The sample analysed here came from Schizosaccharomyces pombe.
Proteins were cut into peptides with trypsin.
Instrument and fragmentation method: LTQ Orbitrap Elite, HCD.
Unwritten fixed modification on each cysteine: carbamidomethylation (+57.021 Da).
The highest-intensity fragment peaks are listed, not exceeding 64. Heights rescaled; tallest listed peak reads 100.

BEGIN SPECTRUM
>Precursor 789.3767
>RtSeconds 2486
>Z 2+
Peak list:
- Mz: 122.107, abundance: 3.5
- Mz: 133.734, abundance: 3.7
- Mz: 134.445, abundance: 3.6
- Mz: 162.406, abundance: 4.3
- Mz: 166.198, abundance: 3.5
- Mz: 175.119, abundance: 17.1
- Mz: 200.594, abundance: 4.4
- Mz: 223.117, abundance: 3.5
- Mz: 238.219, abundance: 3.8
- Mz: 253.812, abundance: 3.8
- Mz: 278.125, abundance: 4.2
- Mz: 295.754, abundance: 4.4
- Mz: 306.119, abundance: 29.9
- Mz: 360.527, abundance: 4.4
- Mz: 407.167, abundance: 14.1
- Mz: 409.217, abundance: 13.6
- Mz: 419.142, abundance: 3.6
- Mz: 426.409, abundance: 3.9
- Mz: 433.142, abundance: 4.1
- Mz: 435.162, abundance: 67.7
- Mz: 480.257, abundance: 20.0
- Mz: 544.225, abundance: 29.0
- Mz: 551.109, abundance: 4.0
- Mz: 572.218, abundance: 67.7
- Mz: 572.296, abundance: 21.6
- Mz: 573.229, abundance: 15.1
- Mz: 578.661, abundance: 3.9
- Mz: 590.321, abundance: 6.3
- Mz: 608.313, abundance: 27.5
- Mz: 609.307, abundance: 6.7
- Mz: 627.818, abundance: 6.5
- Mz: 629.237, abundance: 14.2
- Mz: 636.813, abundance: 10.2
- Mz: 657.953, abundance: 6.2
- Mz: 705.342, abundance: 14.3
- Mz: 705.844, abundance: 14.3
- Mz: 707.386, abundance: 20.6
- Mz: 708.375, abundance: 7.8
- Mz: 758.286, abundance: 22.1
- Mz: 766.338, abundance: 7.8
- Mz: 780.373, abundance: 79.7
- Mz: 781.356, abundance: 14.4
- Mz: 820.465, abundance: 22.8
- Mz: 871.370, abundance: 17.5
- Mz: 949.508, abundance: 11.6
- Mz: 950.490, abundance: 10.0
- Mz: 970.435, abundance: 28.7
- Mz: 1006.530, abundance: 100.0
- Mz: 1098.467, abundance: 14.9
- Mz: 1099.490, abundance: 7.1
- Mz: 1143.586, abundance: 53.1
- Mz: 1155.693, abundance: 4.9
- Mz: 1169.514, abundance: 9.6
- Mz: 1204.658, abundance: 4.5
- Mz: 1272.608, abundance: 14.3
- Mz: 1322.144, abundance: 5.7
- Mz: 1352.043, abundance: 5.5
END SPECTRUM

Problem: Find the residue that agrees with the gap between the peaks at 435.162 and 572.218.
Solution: A residue mass of 137.059, that of histidine (H), matches the observed gap of 137.056.

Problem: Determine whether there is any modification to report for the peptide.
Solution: Yes, record cyclisation to pyroglutamate on the N-terminus.

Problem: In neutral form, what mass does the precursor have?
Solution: The calculation (m/z − 1.00728) × 2 returns 1576.739 Da.

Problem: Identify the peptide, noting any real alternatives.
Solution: [Gln->pyro-Glu]-QGHEHGELVQASFR
Estimated confidence: secure

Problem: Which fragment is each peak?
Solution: 1006.530 (y9), 780.373 (prec-H2O++), 435.162 (b4), 572.218 (b5), 1143.586 (y10), 306.119 (b3), 544.225 (a5), 970.435 (b9), 608.313 (y5), 820.465 (y7), 758.286 (b7), 572.296 (y10++), 707.386 (y6), 480.257 (y4), 871.370 (b8), 175.119 (y1), 705.342 (y12++), 705.844 (y12++ M+1), 629.237 (b6), 407.167 (a4), 409.217 (y3), 949.508 (y8), 636.813 (y11++), 1169.514 (b11), 627.818 (y11-H2O++), 278.125 (a3)

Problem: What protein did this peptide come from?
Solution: Pre-mRNA-processing protein 45 (prp45, Q09882), residues 109 to 122.

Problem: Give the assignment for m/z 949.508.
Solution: You are looking at y8 at m/z 949.508, which corresponds to the last 8 residues (ELVQASFR), charge 1+.

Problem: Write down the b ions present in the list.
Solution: b3, b4, b5, b6, b7, b8, b9 and b11.